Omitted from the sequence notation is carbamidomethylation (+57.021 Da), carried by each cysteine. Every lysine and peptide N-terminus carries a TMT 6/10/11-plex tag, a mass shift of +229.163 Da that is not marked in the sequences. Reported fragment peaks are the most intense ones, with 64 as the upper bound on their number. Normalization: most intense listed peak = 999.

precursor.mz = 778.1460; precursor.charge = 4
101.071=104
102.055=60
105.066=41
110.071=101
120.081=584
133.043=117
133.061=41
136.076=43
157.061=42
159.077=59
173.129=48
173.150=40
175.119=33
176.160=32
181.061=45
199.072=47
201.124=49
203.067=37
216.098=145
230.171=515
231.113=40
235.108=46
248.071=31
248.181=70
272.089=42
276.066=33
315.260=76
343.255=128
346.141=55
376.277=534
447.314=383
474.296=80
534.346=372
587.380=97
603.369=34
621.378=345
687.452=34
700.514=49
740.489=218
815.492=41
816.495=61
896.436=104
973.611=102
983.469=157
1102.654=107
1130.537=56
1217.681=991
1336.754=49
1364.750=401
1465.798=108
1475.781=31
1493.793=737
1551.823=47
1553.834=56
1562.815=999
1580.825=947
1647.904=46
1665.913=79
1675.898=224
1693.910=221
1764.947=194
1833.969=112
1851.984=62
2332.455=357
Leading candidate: IKSGEEDFESLASQFSDCSSAK
Estimated probability: 0.99
Also possible: none close
Formula: C125[13C]12H216N29[15N]3O47S
Precursor mass error: +0.6 ppm
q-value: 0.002
From protein: Peptidyl-prolyl cis-trans isomerase NIMA-interacting 1 (PIN1, Q13526)
Protein positions: 96-117
Organism: Homo sapiens
Neutral mass: 3108.555 Da
Order not shown by the fragments: S3-E5, D17-C18
Peaks accounted for:
101.071=104 <Imm-Q>
102.055=60 <Imm-E>
105.066=41 <none>
110.071=101 <none>
120.081=584 <Imm-F>
133.043=117 <Imm-C(cam)>
133.061=41 <none>
136.076=43 <none>
157.061=42 <none>
159.077=59 <int(AS)>
173.129=48 <int(SL-CO)>
173.150=40 <none>
175.119=33 <none>
176.160=32 <none>
181.061=45 <none>
199.072=47 <none>
201.124=49 <int(SL)>
203.067=37 <int(SD)>
216.098=145 <int(SQ)>
230.171=515 <whole tag>
231.113=40 <none>
235.108=46 <int(FS)>
248.071=31 <int(CS)>
248.181=70 <none>
272.089=42 <none>
276.066=33 <int(DC)>
315.260=76 <a(1)>
343.255=128 <b(1)>
346.141=55 <none>
376.277=534 <y(1)>
447.314=383 <y(2)>
474.296=80 <none>
534.346=372 <y(3)>
587.380=97 <none>
603.369=34 <y(4)-H2O>
621.378=345 <y(4)>
687.452=34 <none>
700.514=49 <b(2)>
740.489=218 <none>
815.492=41 <none>
816.495=61 <none>
896.436=104 <y(6)>
973.611=102 <b(5)>
983.469=157 <y(7)>
1102.654=107 <b(6)>
1130.537=56 <y(8)>
1217.681=991 <b(7)>
1336.754=49 <a(8)>
1364.750=401 <b(8)>
1465.798=108 <a(9)>
1475.781=31 <b(9)-H2O>
1493.793=737 <b(9)>
1551.823=47 <none>
1553.834=56 <none>
1562.815=999 <b(10)-H2O>
1580.825=947 <b(10)>
1647.904=46 <none>
1665.913=79 <a(11)>
1675.898=224 <b(11)-H2O>
1693.910=221 <b(11)>
1764.947=194 <b(12)>
1833.969=112 <b(13)-H2O>
1851.984=62 <b(13)>
2332.455=357 <none>

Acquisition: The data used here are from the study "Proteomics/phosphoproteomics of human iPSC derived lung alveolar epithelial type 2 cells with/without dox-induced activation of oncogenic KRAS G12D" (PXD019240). Biological source: Homo sapiens. Conditions of this sample: strain: iPSC line with NKX2-1 GFP and SFTPC tdTomato reporters; material: iPSC-derived alveolar epithelial type 2 cells; genotype: doxycycline-inducible KRAS G12D in AAVS1; extract: whole proteome; tmt mix: doxycycline vs vehicle. Peptides were produced with trypsin as the protease. Spectra were acquired on Q Exactive HF-X. Fragments with a clear isotope pattern were recalculated as singly charged ions.